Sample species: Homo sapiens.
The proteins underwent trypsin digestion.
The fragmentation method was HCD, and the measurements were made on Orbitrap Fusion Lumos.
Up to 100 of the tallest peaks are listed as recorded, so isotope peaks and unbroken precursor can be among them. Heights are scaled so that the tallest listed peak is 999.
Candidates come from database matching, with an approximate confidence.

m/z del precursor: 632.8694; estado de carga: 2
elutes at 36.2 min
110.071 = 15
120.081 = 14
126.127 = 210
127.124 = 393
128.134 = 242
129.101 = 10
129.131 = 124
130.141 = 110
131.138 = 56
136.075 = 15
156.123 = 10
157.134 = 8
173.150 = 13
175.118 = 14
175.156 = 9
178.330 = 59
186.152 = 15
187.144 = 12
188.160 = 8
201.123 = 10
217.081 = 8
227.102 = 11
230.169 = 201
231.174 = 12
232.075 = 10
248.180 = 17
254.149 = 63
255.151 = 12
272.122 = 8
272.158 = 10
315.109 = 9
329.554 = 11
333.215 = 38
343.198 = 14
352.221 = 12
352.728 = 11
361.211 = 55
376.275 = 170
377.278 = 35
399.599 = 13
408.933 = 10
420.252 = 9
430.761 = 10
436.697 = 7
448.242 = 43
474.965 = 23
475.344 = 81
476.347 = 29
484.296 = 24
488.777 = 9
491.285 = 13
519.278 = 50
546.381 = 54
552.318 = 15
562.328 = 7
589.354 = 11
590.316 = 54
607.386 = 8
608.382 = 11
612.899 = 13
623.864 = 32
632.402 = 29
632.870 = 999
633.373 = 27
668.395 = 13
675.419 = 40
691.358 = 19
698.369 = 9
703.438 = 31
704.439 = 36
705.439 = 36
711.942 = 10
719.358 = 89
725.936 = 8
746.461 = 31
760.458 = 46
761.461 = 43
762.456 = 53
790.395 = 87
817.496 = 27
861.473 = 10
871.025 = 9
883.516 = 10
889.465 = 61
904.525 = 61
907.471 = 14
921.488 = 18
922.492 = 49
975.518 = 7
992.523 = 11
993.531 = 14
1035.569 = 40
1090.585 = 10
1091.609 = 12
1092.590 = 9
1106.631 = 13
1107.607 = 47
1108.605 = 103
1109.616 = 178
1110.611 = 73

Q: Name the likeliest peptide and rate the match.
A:
#1 [TMT6plex]-MSAAEAVK[TMT6plex] - high, 99%

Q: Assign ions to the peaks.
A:
tag reporter: 126.13
tag reporter: 127.12
tag reporter: 128.13
tag reporter: 129.13
tag reporter: 130.14
tag reporter: 131.14
tag ion: 230.17
tag ion 13C: 231.17
internal AAE: 272.12
a1: 333.22
b1: 361.21
y1: 376.28
y1 13C: 377.28
b2: 448.24
y2: 475.34
y2 13C: 476.35
a3: 491.29
b3: 519.28
y3: 546.38
b4: 590.32
parent-H2O++: 623.86
parent++: 632.87
parent++ 13C: 633.37
y4: 675.42
b5: 719.36
y5: 746.46
b6: 790.40
y6: 817.50
a7: 861.47
b7: 889.47
y7: 904.53

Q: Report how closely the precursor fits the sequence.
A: The error is -1.6 ppm, given a calculated m/z of 632.8704.

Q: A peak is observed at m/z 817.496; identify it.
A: Identity of m/z 817.496: y6 - the last 6 residues (AAEAVK), charge 1+.